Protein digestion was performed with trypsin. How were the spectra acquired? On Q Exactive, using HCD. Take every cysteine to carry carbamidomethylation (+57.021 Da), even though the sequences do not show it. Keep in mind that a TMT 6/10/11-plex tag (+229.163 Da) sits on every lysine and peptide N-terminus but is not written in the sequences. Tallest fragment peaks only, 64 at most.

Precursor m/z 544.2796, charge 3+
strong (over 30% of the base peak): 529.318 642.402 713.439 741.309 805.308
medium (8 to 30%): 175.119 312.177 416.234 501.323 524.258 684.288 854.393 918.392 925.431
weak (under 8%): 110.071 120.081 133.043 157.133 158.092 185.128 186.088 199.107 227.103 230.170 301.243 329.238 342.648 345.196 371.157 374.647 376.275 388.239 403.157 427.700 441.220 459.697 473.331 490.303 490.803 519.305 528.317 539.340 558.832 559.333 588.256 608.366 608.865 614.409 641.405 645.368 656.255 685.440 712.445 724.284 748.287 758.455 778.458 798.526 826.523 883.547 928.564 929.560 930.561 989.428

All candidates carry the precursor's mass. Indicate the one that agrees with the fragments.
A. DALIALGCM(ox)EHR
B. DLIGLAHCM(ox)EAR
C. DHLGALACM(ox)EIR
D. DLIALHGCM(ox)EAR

A

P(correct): 0.99
Peak assignments:
y1: 175.119
y2: 312.177
y3: 441.220
y4: 588.256
y5: 748.287
y5²⁺: 374.647
y6: 805.308
y6²⁺: 403.157
y7: 918.392
y7²⁺: 459.697
y8: 989.428
b1: 345.196
b2: 416.234
b3: 529.318
b4: 642.402
b5: 713.439
b6: 826.523
b7: 883.547
y1-NH3: 158.092
y4-CH4SO: 524.258
y5-CH4SO: 684.288
y5-CH4SO²⁺: 342.648
y6-CH4SO: 741.309
y6-CH4SO²⁺: 371.157
y7-CH4SO: 854.393
y7-CH4SO²⁺: 427.700
y8-CH4SO: 925.431
a2: 388.239
a3: 501.323
a4: 614.409
a5: 685.440
a6: 798.526
internal AL-CO: 157.133
internal AL: 185.128
Imm-H: 110.071
Imm-C(cam): 133.043
cleaved tag: 230.170